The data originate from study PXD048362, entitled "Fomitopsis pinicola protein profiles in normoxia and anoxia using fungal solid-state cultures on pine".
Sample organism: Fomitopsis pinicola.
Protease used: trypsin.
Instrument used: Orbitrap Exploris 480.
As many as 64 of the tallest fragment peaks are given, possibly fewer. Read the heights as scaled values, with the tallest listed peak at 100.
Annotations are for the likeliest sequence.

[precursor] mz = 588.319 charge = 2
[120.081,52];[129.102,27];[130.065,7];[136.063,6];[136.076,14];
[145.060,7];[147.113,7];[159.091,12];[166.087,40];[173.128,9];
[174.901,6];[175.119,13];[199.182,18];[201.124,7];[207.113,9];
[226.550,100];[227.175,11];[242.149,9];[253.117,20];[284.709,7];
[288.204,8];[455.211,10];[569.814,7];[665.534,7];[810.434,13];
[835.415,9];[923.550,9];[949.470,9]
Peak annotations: 120.081 [imm(F)], 166.087 [y1], 199.182 [a2], 227.175 [b2], 253.117 [y2], 455.211 [internal-PEDI], 810.434 [b7], 835.415 [y7], 949.470 [y8]
ID: LLNKPEDISF (confidence 99%)
Modifications: none; Share of listed intensity explained: 40%; Backbone bonds with an ion: 5 of 9; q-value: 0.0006; From protein: NAD-binding protein (FOMPIDRAFT_76267, S8FCE7)